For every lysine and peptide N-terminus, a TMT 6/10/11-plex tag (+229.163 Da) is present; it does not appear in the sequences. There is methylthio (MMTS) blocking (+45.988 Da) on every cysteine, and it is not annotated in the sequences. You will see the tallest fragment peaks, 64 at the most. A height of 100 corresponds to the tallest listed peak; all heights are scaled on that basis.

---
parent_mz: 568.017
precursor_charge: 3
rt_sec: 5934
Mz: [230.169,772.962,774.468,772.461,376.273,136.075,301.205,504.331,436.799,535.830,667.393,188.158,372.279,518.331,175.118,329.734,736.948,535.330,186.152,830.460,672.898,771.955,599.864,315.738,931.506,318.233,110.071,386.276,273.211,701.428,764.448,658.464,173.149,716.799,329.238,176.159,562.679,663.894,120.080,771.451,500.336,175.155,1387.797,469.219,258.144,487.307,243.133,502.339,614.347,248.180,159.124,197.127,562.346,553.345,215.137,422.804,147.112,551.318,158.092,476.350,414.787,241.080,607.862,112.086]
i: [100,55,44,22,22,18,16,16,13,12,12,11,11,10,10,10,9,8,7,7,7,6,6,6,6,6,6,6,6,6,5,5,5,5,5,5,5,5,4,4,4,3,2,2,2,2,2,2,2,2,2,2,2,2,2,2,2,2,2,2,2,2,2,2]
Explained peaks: [(376.27, "y1"), (504.33, "y2"), (667.39, "y3"), (830.46, "y4"), (931.51, "y5"), (701.43, "y7^2+"), (301.21, "b1"), (658.46, "b2"), (329.73, "b2^2+"), (386.28, "b3^2+"), (436.80, "b4^2+"), (518.33, "b5^2+"), (599.86, "b6^2+"), (663.89, "b7^2+"), (487.31, "y2-NH3"), (273.21, "a1"), (562.35, "precursor-NH3^3+"), (136.08, "immonium Y"), (230.17, "whole tag")]
Potential peptides: {"AKITYYQK": 0.99}
Mods: only the fixed ones
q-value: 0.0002
Precursor neutral mass: 1701.029 Da
Residues the ladder does not order: none

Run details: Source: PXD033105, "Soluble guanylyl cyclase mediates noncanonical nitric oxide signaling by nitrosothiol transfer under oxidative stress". The study covers Mus musculus and Rattus norvegicus. Cleavage enzyme: trypsin. Recorded on Q Exactive HF.